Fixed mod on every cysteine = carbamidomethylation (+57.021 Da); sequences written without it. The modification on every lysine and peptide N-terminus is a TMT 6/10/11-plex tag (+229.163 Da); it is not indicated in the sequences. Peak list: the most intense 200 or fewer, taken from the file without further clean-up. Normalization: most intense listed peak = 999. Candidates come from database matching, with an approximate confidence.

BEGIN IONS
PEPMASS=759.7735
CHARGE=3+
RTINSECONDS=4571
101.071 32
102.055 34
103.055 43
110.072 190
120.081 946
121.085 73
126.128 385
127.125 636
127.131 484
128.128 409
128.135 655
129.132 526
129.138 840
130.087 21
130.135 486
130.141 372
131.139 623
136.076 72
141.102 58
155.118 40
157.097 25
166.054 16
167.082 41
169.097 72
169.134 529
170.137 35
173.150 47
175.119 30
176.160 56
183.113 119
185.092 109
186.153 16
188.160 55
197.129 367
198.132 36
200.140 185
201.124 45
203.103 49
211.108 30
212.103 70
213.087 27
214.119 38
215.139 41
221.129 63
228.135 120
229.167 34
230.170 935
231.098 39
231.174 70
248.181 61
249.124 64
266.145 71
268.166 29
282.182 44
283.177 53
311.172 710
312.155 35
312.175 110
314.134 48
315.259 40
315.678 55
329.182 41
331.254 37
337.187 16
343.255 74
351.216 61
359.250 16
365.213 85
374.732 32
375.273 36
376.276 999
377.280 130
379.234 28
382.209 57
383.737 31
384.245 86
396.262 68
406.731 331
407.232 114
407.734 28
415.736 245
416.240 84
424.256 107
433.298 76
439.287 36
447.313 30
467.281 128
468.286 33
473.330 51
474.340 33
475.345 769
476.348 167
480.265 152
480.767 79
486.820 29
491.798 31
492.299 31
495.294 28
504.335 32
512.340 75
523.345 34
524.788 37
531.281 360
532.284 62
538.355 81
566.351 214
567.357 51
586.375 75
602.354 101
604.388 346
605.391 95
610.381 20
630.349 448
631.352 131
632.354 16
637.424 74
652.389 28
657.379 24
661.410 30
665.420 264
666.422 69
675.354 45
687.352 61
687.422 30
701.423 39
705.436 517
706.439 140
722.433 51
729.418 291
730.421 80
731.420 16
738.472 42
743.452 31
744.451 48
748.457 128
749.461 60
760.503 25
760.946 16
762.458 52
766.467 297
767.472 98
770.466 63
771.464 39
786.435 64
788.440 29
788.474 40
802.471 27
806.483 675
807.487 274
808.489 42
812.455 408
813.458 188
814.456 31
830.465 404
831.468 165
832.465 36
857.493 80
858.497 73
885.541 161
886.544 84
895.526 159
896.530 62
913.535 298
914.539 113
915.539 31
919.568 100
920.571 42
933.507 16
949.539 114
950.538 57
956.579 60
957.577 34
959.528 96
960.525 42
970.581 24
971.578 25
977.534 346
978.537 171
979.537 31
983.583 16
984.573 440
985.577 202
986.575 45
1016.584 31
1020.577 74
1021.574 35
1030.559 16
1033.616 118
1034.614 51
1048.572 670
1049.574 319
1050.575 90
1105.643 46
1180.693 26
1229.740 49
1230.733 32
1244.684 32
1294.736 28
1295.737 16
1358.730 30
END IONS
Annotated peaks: y1 376.276; y2 475.345; y3 604.388; y4 705.436; y5 806.483; y6 919.568; y7 1033.616; y9 1229.740; b2 384.245; b3 531.281; b4 630.349; b5 729.418; b6 830.465; b7 977.534; b8 1048.572; b10 1244.684; b11 1358.730; y1-NH3 359.250; y3-H2O 586.375; y4-H2O 687.422; y5-H2O 788.474; y7-NH3 1016.584; b3-CH4SO 467.281; b4-CH4SO 566.351; b5-CH4SO 665.420; b6-CH4SO 766.467; b6-H2O 812.455; b7-CH4SO 913.535; b7-H2O 959.528; b8-CH4SO 984.573; b8-H2O 1030.559; b10-CH4SO 1180.693; b11-CH4SO 1294.736; a4 602.354; a5 701.423; a6 802.471; a7 949.539; a8 1020.577; AP-CO internal 141.102; AP internal 169.097; PV-CO internal 169.134; VT-H2O internal 183.113; TT-H2O internal 185.092; PV internal 197.129; NI-CO internal 200.140; VT internal 201.124; TT internal 203.103; TE-H2O internal 213.087; VN internal 214.119; IT internal 215.139; TF-CO internal 221.129; NI internal 228.135; TE internal 231.098; TF internal 249.124; APV internal 268.166; PVN internal 311.172; NIT internal 329.182; APVN internal 382.209; PVNI internal 424.256; imm. E 102.055; imm. F 120.081; intact tag 230.170; reporter 126.128; reporter 127.125; reporter 127.131; reporter 128.128; reporter 128.135; reporter 129.132; reporter 129.138; reporter 130.135; reporter 130.141; reporter 131.139; imm. F iso1 121.085; PV-CO internal iso1 170.137; PV internal iso1 198.132; intact tag iso1 231.174; PVN internal iso1 312.175; y1 iso1 377.280; b3-CH4SO iso1 468.286; y2 iso1 476.348; b3 iso1 532.284; b4-CH4SO iso1 567.357; y3 iso1 605.391; b4 iso1 631.352; b4 iso2 632.354; b5-CH4SO iso1 666.422; y4 iso1 706.439; b5 iso1 730.421; b5 iso2 731.420; b6-CH4SO iso1 767.472; y5 iso1 807.487; y5 iso2 808.489; b6-H2O iso1 813.458; b6-H2O iso2 814.456; b6 iso1 831.468; b6 iso2 832.465; b7-CH4SO iso1 914.539; b7-CH4SO iso2 915.539; y6 iso1 920.571; a7 iso1 950.538; b7-H2O iso1 960.525; b7 iso1 978.537; b7 iso2 979.537; b8-CH4SO iso1 985.577; b8-CH4SO iso2 986.575; a8 iso1 1021.574; y7 iso1 1034.614; b8 iso1 1049.574; b8 iso2 1050.575; b11-CH4SO iso1 1295.737
Call: PGM[+15.9949]VVTFAPVNITTEVK [0.65]; P[+15.9949]GMVVTFAPVNITTEVK [0.35]
The fragments leave the site open.
Protein: Elongation factor 1-alpha 2 (Eef1a2, P62631); Position in protein: 274-290; Taxon: Mus musculus

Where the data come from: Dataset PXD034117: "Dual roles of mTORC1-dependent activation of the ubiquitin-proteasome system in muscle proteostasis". The specimen is from Mus musculus. Proteins were cut into peptides with trypsin. The experiment used Q Exactive HF as its mass spectrometer.